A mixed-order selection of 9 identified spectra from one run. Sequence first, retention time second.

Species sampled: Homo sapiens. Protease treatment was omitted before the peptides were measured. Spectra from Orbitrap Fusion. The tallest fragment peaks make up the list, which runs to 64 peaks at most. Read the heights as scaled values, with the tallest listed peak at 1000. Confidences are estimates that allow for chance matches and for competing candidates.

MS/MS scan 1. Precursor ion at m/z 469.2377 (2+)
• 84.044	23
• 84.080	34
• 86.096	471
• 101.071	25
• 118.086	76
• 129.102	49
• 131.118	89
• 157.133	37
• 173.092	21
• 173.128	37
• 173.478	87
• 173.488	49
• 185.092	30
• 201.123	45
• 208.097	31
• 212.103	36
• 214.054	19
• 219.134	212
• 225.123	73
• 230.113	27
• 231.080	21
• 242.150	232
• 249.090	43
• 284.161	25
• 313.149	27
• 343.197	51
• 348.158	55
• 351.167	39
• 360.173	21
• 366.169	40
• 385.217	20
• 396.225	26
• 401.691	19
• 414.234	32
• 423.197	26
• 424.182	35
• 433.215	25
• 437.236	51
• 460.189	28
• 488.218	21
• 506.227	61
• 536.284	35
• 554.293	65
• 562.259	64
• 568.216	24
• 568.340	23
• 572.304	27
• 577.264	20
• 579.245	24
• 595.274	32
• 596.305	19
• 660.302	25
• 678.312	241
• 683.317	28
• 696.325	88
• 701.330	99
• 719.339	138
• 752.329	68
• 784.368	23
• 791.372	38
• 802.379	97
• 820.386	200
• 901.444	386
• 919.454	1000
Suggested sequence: IQTAGTM[Oxidation]TV 0.99
Annotation: {"imm(Q-NH3)": 84.044, "imm(L/I)": 86.096, "imm(Q)": 101.071, "y1": 118.086, "internal TA": 173.092, "y2-H2O": 201.123, "internal QT-H2O": 212.103, "y2": 219.134, "b2-NH3": 225.123, "internal QT": 230.113, "internal TM[Oxidation]-H2O": 231.080, "b2": 242.150, "internal TM[Oxidation]": 249.090, "b3": 343.197, "y3-H2O": 348.158, "y3": 366.169, "b4-H2O": 396.225, "b4": 414.234, "precursor-CH4SO++": 437.236, "y5-H2O": 506.227, "b6-H2O": 554.293, "b6": 572.304, "y6-H2O": 577.264, "y6": 595.274, "y7-H2O": 678.312, "y7": 696.325, "b7-H2O": 701.330, "b7": 719.339, "b8-H2O": 802.379, "b8": 820.386}
Elution time: 34.7 minutes

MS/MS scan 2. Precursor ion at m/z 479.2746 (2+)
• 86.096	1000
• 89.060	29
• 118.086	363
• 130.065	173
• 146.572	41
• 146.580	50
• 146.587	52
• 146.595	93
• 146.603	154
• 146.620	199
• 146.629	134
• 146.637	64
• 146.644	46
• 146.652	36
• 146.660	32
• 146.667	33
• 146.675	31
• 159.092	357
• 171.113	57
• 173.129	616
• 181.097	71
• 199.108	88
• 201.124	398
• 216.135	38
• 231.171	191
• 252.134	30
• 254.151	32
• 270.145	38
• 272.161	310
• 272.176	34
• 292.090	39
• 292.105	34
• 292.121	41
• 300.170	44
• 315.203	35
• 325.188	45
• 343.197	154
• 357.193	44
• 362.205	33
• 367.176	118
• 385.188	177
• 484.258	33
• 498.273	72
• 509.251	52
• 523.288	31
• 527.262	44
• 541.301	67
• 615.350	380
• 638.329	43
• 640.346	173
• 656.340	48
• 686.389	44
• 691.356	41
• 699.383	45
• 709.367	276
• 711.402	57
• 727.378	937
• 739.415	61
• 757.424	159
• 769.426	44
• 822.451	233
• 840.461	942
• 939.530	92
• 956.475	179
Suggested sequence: SLAAPTWLV 0.99
Annotation: {"imm(L/I)": 86.096, "y1": 118.086, "imm(W)": 159.092, "internal PT-CO": 171.113, "a2": 173.129, "internal PT-H2O": 181.097, "internal PT": 199.108, "b2": 201.124, "y2": 231.171, "internal APT-H2O": 252.134, "b3-H2O": 254.151, "internal APT": 270.145, "b3": 272.161, "internal WL-CO": 272.176, "internal WL": 300.170, "a4": 315.203, "b4-H2O": 325.188, "b4": 343.197, "internal PTW-H2O": 367.176, "internal PTW": 385.188, "internal PTWL": 498.273, "b6-H2O": 523.288, "b6": 541.301, "y5": 615.350, "y6": 686.389, "a7": 699.383, "b7-H2O": 709.367, "b7": 727.378, "y7-H2O": 739.415, "y7": 757.424, "b8-H2O": 822.451, "b8": 840.461}
Elution time: 99.6 minutes

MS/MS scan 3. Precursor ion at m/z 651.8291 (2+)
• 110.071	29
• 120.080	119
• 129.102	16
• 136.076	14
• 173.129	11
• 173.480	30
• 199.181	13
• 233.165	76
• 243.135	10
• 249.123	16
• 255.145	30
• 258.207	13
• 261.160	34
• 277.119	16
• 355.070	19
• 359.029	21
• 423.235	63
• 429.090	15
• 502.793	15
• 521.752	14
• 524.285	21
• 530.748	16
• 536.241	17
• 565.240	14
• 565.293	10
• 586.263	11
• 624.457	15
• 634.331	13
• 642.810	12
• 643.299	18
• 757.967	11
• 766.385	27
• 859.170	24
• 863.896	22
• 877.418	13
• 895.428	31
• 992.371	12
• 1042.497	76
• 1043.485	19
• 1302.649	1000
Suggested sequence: FLFENQTPAHV 0.99
Annotation: {"imm(H)": 110.071, "imm(F)": 120.080, "a2": 233.165, "y2": 255.145, "b2": 261.160, "y4": 423.235, "y9++": 521.752, "y5": 524.285, "y6-H2O": 634.331, "y7": 766.385, "y8-H2O": 877.418, "y8": 895.428, "y9": 1042.497, "precursor": 1302.649}
Elution time: 68.7 minutes

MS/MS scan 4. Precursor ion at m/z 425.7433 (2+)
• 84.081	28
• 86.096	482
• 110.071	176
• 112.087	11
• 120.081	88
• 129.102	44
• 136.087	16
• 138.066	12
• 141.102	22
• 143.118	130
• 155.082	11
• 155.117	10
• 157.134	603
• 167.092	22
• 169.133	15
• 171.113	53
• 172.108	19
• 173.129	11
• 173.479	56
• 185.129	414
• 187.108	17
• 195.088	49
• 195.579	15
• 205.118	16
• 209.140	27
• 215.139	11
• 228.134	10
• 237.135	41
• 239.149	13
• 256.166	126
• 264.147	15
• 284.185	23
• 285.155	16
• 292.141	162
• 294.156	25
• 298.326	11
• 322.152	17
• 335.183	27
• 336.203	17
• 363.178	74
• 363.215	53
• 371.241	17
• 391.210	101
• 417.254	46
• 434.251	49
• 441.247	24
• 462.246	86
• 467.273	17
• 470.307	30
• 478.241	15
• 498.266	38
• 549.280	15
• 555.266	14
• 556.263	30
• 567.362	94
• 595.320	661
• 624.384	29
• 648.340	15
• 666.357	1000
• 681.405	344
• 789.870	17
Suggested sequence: AIAPGHVSV 0.99
Annotation: {"imm(L/I)": 86.096, "imm(H)": 110.071, "internal PG": 155.082, "a2": 157.134, "internal GH-CO": 167.092, "b2": 185.129, "y2-H2O": 187.108, "internal GH": 195.088, "y2": 205.118, "internal HV-CO": 209.140, "internal HV": 237.135, "b3": 256.166, "internal PGH": 292.141, "internal GHV": 294.156, "internal APGH": 363.178, "internal PGHV": 391.210, "y4": 441.247, "internal PGHVS": 478.241, "y5": 498.266, "y6": 595.320, "y7-H2O": 648.340, "y7": 666.357}
Elution time: 40.6 minutes

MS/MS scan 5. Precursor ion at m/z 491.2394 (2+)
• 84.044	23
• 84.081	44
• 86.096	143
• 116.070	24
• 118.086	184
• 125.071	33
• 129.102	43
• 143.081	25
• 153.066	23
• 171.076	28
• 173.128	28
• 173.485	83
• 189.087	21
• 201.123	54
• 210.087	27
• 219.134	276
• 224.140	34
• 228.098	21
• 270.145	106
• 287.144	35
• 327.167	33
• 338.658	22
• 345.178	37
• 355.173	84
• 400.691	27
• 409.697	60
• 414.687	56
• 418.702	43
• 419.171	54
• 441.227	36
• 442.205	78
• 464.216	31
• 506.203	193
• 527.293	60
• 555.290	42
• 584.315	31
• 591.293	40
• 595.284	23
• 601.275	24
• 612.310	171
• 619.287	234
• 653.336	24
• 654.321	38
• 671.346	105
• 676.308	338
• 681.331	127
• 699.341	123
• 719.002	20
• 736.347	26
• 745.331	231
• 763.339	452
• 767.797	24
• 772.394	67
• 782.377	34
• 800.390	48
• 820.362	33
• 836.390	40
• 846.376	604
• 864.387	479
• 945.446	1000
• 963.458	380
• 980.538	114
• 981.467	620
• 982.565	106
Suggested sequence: RM[Oxidation]DSIGSTV 0.99
Annotation: {"imm(L/I)": 86.096, "y1": 118.086, "internal ST-H2O": 171.076, "internal ST": 189.087, "y2-H2O": 201.123, "y2": 219.134, "b6++": 338.658, "y4-H2O": 345.178, "b3-CH4SO": 355.173, "b3": 419.171, "b4-CH4SO": 442.205, "b4": 506.203, "b5-CH4SO": 555.290, "a5": 591.293, "b5-H2O": 601.275, "b6-CH4SO": 612.310, "b5": 619.287, "b6": 676.308, "b7-CH4SO": 699.341, "b7-H2O": 745.331, "b7": 763.339, "b8-CH4SO": 800.390, "a8": 836.390, "b8-H2O": 846.376, "b8": 864.387, "precursor": 981.467}
Elution time: 30.3 minutes

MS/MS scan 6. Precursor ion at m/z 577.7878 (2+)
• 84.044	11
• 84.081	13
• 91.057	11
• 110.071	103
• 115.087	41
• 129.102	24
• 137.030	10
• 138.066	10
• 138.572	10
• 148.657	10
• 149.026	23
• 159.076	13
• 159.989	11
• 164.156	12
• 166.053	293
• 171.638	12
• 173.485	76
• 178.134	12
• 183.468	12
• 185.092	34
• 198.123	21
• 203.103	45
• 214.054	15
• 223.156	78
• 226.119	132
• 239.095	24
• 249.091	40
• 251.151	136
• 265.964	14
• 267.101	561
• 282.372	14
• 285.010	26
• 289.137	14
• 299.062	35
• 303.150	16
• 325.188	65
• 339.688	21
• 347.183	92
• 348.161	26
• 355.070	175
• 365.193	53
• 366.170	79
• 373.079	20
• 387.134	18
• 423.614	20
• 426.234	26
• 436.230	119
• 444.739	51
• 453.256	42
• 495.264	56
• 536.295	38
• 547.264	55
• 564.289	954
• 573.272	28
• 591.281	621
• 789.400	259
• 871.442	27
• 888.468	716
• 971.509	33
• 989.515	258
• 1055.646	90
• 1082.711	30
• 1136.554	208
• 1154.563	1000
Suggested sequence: HLNAQPQVTM[Oxidation] 0.99
Annotation: {"imm(Q-NH3)": 84.044, "imm(H)": 110.071, "y1": 166.053, "internal QP-CO": 198.123, "y2-CH4SO": 203.103, "a2": 223.156, "internal QP": 226.119, "y2-H2O": 249.091, "b2": 251.151, "y2": 267.101, "internal PQV": 325.188, "b3-H2O": 347.183, "y3-H2O": 348.161, "b3": 365.193, "y3": 366.170, "internal PQVT": 426.234, "b4": 436.230, "b8++": 444.739, "b9++": 495.264, "a5": 536.295, "b5-NH3": 547.264, "b5": 564.289, "y5-H2O": 573.272, "y5": 591.281, "b7": 789.400, "b8-NH3": 871.442, "b8": 888.468, "b9-H2O": 971.509, "b9": 989.515, "precursor": 1154.563}
Elution time: 28.7 minutes

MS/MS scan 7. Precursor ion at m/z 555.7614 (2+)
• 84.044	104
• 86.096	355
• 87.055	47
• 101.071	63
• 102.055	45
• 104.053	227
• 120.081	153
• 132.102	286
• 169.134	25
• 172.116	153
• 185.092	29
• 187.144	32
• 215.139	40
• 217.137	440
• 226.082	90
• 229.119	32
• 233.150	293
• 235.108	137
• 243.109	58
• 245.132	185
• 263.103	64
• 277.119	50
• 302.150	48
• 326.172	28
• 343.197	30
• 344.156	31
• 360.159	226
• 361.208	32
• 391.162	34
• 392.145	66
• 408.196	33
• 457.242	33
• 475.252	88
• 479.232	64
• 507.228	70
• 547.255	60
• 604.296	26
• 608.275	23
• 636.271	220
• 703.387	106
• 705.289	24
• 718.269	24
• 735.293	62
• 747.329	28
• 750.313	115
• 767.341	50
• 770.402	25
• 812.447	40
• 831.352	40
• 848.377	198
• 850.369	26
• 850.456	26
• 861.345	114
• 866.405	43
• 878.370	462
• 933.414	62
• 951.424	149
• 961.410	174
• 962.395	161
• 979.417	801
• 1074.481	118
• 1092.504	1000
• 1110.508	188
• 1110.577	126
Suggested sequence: MLDFENQTL 0.99
Annotation: {"imm(E-H2O)": 84.044, "imm(L/I)": 86.096, "imm(N)": 87.055, "imm(Q)": 101.071, "imm(E)": 102.055, "imm(M)": 104.053, "imm(F)": 120.081, "y1": 132.102, "y2-H2O": 215.139, "a2": 217.137, "internal LD": 229.119, "y2": 233.150, "internal DF-CO": 235.108, "internal NQ": 243.109, "b2": 245.132, "internal DF": 263.103, "internal FE": 277.119, "y3-H2O": 343.197, "internal NQT": 344.156, "b3": 360.159, "y3": 361.208, "internal FEN": 391.162, "internal DFE": 392.145, "y4-H2O": 457.242, "y4": 475.252, "a4": 479.232, "b4": 507.228, "y5": 604.296, "a5": 608.275, "b5": 636.271, "b6": 750.313, "y7-H2O": 848.377, "b7-NH3": 861.345, "b7": 878.370, "a8": 951.424, "b8-H2O": 961.410, "b8-NH3": 962.395, "b8": 979.417, "precursor": 1110.508}
Elution time: 84.8 minutes

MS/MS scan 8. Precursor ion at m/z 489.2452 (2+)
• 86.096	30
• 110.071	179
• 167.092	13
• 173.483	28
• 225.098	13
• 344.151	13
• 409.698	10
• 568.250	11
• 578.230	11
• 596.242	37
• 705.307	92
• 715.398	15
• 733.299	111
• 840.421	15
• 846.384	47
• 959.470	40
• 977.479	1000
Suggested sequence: HSDAQGHLL 0.99
Annotation: {"imm(L/I)": 86.096, "imm(H)": 110.071, "b2": 225.098, "a6": 568.250, "b6-H2O": 578.230, "b6": 596.242, "a7": 705.307, "b7": 733.299, "y8": 840.421, "b8": 846.384, "precursor": 977.479}
Elution time: 27.9 minutes

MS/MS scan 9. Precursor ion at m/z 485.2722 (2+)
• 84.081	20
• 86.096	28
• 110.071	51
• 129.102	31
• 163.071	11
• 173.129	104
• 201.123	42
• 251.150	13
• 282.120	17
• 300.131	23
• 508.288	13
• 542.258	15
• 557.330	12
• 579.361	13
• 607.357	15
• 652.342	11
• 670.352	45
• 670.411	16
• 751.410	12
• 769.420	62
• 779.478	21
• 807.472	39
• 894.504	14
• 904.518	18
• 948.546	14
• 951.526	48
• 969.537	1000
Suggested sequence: TVVEKIHSG 0.98
Annotation: {"imm(K-NH3)": 84.081, "imm(L/I)": 86.096, "imm(H)": 110.071, "y2": 163.071, "a2": 173.129, "b2": 201.123, "y3-H2O": 282.120, "y3": 300.131, "internal EKIH": 508.288, "b5": 557.330, "y6-H2O": 652.342, "y6": 670.352, "b6": 670.411, "y7-H2O": 751.410, "y7": 769.420, "a7": 779.478, "b7": 807.472, "b8": 894.504, "precursor": 969.537}
Elution time: 30.7 minutes